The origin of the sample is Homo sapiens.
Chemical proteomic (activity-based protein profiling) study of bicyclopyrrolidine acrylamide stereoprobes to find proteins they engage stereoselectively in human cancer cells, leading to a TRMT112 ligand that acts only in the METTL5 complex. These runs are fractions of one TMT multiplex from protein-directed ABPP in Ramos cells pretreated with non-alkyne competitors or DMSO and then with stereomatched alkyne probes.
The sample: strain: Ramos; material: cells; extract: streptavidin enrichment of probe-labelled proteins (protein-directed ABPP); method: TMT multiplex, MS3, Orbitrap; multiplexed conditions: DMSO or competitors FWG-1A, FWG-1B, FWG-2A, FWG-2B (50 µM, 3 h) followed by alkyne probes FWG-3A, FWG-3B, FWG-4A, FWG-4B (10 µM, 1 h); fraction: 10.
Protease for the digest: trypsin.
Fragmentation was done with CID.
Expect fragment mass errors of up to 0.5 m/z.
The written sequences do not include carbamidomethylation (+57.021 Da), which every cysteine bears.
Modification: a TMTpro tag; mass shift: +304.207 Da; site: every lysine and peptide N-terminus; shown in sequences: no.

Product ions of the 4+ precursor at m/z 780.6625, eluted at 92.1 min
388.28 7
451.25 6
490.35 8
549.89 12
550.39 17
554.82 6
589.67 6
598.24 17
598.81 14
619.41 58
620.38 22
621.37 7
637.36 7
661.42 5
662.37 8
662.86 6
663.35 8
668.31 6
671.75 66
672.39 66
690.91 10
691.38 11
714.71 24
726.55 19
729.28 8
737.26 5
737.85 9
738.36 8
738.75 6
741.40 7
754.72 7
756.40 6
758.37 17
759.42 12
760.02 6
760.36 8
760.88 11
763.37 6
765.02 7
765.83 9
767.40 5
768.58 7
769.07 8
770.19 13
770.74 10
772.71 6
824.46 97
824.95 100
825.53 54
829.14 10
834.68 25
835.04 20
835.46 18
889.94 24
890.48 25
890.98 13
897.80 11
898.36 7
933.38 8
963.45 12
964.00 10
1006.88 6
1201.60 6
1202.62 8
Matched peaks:
y1: 451.25
y3: 619.41
b13++: 897.80
b14++: 933.38
b8: 1201.60
Sequence: DFAGPYFVSEDNM(ox)AFGKPAK
Chance of being right: 0.90
Runners-up: none found
Elemental formula: C125[13C]21H218N26[15N]6O40S
Calculated monoisotopic mass: 3118.6255 Da
Mass error: -1.5 ppm
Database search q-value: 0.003
Species: Homo sapiens
Neutral mass: 3118.621 Da